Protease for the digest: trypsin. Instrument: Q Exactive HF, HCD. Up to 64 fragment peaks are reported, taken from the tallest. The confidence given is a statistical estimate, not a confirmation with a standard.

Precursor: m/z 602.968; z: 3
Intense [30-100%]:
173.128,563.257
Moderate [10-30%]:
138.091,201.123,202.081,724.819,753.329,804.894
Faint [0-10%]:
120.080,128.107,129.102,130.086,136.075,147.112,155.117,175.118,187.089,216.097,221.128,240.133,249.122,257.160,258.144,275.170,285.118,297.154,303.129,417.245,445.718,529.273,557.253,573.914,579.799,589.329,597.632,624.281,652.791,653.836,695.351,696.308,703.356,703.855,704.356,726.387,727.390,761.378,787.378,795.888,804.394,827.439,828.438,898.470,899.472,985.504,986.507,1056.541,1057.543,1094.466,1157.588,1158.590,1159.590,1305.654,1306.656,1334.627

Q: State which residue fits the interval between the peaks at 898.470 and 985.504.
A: The peaks are 87.034 apart, matching serine (S) with residue mass 87.032.

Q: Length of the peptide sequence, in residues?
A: The peptide is 17 residues long.

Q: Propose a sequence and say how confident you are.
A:
#1 TVSNTFTASATHTNVQK	99%

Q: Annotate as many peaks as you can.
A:
y1 147.11
y2 275.17
y2 2+ 138.09
y5 589.33
y6 726.39
y7 827.44
y8 898.47
y9 985.50
y10 1056.54
y11 1157.59
y13 2+ 703.36
b2 201.12
y1-H2O 129.10
y1-NH3 130.09
y2-H2O 257.16
y2-NH3 258.14
b8-H2O 804.39
a2 173.13
internal SN 202.08
internal NT 216.10
internal TF-CO 221.13
internal TF 249.12
internal SNT-H2O 285.12
internal SNT 303.13
Imm-F 120.08
y13 2+ iso1 703.86

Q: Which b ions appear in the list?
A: b2.

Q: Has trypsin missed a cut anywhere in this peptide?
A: Zero missed sites.

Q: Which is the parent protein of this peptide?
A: Uncharacterized protein (NVIE_000970, A0A060HF89), residues 136 to 152.

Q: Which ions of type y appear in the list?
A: y1, y2, y5, y6, y7, y8, y9, y10, y11 and y13.